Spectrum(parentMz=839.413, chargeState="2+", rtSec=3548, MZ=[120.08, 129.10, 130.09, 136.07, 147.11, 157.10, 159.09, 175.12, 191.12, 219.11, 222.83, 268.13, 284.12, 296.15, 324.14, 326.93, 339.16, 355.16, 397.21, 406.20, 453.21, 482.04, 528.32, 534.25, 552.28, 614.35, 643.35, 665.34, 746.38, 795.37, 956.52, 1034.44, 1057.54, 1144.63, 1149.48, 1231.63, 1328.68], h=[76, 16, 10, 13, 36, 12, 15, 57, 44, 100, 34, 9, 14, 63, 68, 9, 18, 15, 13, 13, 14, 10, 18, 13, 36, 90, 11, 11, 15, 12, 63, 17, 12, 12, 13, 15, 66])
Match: FAMPSSTPLYHDAIK (99%)
Modifications: none; Calculated mass: 1676.8232 Da; Intensity explained: 43%; Cleavages seen: 6 of 14; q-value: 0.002; Organism: Mus musculus; Observed mass: 1676.811 Da; Residues the ladder does not order: F1-A2, S5-T7, P8-L9, Y10-I14
Peak labels: y1+ 147.11; y6+ 746.38; y8+ 956.52; y11+ 1231.63; y12+ 1328.68; b2+ 219.11; y1-H2O+ 129.10; y1-NH3+ 130.09; a2+ 191.12; imm. F 120.08; imm. Y 136.07

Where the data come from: Species sampled: Mus musculus. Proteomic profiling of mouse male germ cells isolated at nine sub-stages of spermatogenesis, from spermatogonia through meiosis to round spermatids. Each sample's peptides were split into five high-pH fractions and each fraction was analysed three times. Sample conditions: material: male germ cells; fraction: fraction 4. The proteins underwent trypsin digestion. The peptide ions were fragmented by HCD; the mass spectrometer was Q Exactive HF.